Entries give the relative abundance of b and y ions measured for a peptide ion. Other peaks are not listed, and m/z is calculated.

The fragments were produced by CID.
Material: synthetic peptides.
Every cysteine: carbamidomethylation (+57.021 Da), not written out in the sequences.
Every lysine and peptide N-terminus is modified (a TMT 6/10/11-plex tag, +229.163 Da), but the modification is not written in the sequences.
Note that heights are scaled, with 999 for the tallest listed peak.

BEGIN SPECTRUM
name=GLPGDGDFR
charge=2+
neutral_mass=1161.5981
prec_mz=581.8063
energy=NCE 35
> (175.12 20) = y1+
> (287.19 40) = b1+
> (305.14 50) = y5++
> (322.19 919) = y2+
> (400.28 120) = b2+
> (494.24 150) = y4+
> (554.35 90) = b4+
> (669.38 320) = b5+
> (763.34 80) = y7+
> (841.43 999) = b7+
> (988.49 20) = b8+
END SPECTRUM

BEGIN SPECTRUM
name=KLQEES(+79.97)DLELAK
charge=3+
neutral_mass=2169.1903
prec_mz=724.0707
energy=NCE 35
> (280.70 20) = y3++
> (294.22 30) = b1++
> (345.22 30) = y4++
> (350.76 50) = b2++
> (376.28 300) = y1+
> (401.77 20) = y5++
> (414.79 100) = b3++
> (447.31 230) = y2+
> (459.28 30) = y6++
> (479.31 180) = b4++
> (542.78 40) = y7++
> (543.83 210) = b5++
> (560.40 470) = y3+
> (587.43 160) = b1+
> (607.30 40) = y8++
> (627.33 60) = b6++
> (671.82 180) = y9++
> (684.84 999) = b7++
> (689.44 370) = y4+
> (700.51 200) = b2+
> (735.85 10) = y10++
> (741.39 150) = b8++
> (792.39 60) = y11++
> (802.52 460) = y5+
> (805.91 360) = b9++
> (828.57 50) = b3+
> (862.45 270) = b10++
> (897.97 100) = b11++
> (917.55 150) = y6+
> (957.61 220) = b4+
> (1084.55 40) = y7+
> (1086.66 40) = b5+
> (1213.59 10) = y8+
> (1368.68 20) = b7+
END SPECTRUM

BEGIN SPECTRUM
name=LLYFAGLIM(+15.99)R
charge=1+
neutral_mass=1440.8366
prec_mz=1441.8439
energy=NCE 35
> (456.34 60) = b2+
> (605.34 30) = y5+
> (619.40 100) = b3+
> (766.47 210) = b4+
> (823.45 40) = y7+
> (837.51 280) = b5+
> (894.53 240) = b6+
> (986.51 20) = y8+
> (1007.61 619) = b7+
> (1120.70 999) = b8+
> (1267.73 470) = b9+
END SPECTRUM

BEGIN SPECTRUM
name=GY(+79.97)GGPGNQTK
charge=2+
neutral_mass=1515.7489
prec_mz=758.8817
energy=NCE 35
> (376.28 100) = y1+
> (477.32 40) = y2+
> (530.22 20) = b2+
> (587.24 30) = b3+
> (605.38 40) = y3+
> (644.26 70) = b4+
> (719.42 999) = y4+
> (741.32 390) = b5+
> (776.45 10) = y5+
> (798.34 20) = b6+
> (873.50 60) = y6+
> (912.38 50) = b7+
> (930.52 30) = y7+
> (987.54 40) = y8+
> (1040.44 30) = b8+
> (1141.49 10) = b9+
END SPECTRUM